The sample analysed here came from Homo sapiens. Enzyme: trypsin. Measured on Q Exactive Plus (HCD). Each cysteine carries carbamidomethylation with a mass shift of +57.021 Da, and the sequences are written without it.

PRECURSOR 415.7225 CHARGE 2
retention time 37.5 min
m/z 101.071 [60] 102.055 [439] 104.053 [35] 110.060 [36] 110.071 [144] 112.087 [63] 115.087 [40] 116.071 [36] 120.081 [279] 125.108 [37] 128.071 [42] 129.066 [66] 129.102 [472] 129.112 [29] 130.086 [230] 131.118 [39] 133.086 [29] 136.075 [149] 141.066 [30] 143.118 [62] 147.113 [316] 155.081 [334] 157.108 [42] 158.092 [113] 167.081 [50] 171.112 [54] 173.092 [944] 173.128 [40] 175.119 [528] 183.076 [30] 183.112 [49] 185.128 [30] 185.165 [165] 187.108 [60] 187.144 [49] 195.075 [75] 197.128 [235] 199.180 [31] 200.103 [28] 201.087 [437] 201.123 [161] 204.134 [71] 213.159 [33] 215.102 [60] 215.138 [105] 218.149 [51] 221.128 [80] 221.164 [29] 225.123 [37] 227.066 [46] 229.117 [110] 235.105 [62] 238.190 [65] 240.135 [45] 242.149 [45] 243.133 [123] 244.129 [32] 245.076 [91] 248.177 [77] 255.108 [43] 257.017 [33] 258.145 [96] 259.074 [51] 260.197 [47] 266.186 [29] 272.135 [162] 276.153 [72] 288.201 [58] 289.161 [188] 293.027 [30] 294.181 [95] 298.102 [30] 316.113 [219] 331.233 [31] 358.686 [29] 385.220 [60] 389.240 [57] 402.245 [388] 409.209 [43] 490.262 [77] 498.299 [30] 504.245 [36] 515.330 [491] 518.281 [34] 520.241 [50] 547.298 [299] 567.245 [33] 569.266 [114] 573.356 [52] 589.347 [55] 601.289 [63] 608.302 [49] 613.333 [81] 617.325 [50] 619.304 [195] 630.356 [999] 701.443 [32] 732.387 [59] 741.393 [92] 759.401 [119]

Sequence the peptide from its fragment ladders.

Neutral precursor mass: 829.430 Da, from m/z 415.7225 at charge 2+.

Reading the y ions from the C-terminus, with water plus a proton (19.018) as the start:
y1 175.119: +156.101 = R
y2 289.161: +114.042 = N
y3 402.245: +113.084 = L/I
y4 515.330: +113.085 = L/I
y5 630.356: +115.026 = D
y6 759.401: +129.045 = E
The gap from the last y ion to the whole peptide (MH+) is 71.04, which corresponds to A

b ions read from the N-terminal end; the starting point is a proton (1.007):
b2 201.087: +200.080 = possibly A + E
b3 316.113: +115.026 = D

Sequence matched: AEDLLNR (theoretical mass 829.429 Da). Note that the steps do not separate L from I.

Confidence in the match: 99%
Assignments: 175.119 [y1], 289.161 [y2], 402.245 [y3], 515.330 [y4], 630.356 [y5], 759.401 [y6], 201.087 [b2], 316.113 [b3], 157.108 [y1-H2O], 158.092 [y1-NH3], 272.135 [y2-NH3], 385.220 [y3-NH3], 498.299 [y4-NH3], 613.333 [y5-NH3], 741.393 [y6-H2O], 183.076 [b2-H2O], 298.102 [b3-H2O], 173.092 [a2], 201.123 [DL-CO internal], 227.066 [ED-H2O internal], 229.117 [DL internal], 245.076 [ED internal], 102.055 [immonium E], 112.087 [immonium R-NH3], 129.112 [immonium R]